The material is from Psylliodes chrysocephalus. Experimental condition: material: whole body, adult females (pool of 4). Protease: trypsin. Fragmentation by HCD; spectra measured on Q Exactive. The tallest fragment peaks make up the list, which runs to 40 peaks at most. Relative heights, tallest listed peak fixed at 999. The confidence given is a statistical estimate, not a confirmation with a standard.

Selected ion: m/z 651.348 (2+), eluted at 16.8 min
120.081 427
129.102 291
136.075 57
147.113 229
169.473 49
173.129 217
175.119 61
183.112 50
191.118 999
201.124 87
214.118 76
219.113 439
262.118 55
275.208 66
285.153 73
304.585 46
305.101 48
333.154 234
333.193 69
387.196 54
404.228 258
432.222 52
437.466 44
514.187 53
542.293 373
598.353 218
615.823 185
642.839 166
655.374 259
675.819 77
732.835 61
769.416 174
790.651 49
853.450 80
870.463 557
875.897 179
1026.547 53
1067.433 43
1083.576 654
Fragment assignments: F immonium (120.081), y1-H2O (129.102), y1 (147.113), VT-CO internal (173.129), VT-H2O internal (183.112), a2 (191.118), VT internal (201.124), GGV internal (214.118), b2 (219.113), FGG internal (262.118), y2 (275.208), b4 (333.154), a5 (404.228), b5 (432.222), y11++ (542.293), y5 (598.353), y12++ (615.823), p-NH3++ (642.839), y6 (655.374), y7 (769.416), y8 (870.463), y10 (1026.547), y11 (1083.576)
Call: AFGGVTNGPPEKK
Conf.: 0.99
Elemental formula: C58H92N16O18 | Calculated mass: 1300.6776 Da | Intensity explained: 85% | Cleavages seen: 10 of 12 | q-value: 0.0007 | Protein match: Very long-chain specific acyl-CoA dehydrogenase, mitochondrial (PSYICH_LOCUS4411, A0A9P0CMP5) | Residues: 263-275